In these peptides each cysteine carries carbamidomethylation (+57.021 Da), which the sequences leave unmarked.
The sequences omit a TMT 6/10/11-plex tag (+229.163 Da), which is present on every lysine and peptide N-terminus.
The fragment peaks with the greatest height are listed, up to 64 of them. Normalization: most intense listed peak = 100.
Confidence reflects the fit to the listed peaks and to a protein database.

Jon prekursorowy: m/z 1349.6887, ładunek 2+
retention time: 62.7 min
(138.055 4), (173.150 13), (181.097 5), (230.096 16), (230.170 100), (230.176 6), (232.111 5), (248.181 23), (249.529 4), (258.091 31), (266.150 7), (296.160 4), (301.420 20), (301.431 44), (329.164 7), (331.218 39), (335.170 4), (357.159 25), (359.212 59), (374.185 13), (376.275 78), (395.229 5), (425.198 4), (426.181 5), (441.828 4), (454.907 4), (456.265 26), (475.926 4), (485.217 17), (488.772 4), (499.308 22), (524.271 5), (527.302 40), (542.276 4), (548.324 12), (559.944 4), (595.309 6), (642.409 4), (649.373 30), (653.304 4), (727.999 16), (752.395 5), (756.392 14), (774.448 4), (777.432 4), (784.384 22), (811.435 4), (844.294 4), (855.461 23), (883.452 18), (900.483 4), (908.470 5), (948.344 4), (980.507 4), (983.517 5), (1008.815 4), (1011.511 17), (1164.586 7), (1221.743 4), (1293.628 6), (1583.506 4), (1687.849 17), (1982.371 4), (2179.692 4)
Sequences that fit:
1. EPAPCVQPPTVEANAMQTGDK (very high)
Molecular formula: C109[13C]8H190N28[15N]2O38S2 | Share of listed intensity explained: 73% | Precursor neutral mass: 2697.363 Da
Annotated peaks: [(376.275, "y1"), (548.324, "y3"), (649.373, "y4"), (777.432, "y5"), (908.470, "y6"), (1164.586, "y9"), (1293.628, "y10"), (1687.849, "y14"), (359.212, "b1"), (456.265, "b2"), (527.302, "b3"), (784.384, "b5"), (883.452, "b6"), (1011.511, "b7"), (331.218, "a1"), (499.308, "a3"), (756.392, "a5"), (855.461, "a6"), (983.517, "a7"), (230.096, "internal PC-CO"), (258.091, "internal PC"), (266.150, "internal PAP"), (296.160, "internal PPT"), (357.159, "internal PCV"), (395.229, "internal PPTV"), (426.181, "internal PAPC"), (485.217, "internal PCVQ"), (524.271, "internal PPTVE"), (595.309, "internal PPTVEA"), (653.304, "internal PAPCVQ"), (230.170, "cleaved tag")]

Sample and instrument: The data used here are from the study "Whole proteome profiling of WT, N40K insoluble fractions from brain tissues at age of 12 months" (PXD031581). Material from Mus musculus was analysed. Recorded for this sample: run type: fraction series; material: hippocampus; time: 12 months of age; extract: RIPA-insoluble fraction (8 M urea, 2% SDS); tmt mix: wild type and N40K transgenic; fraction: 29. Peptides were produced with trypsin as the protease. Run on Q Exactive HF, fragmented with HCD.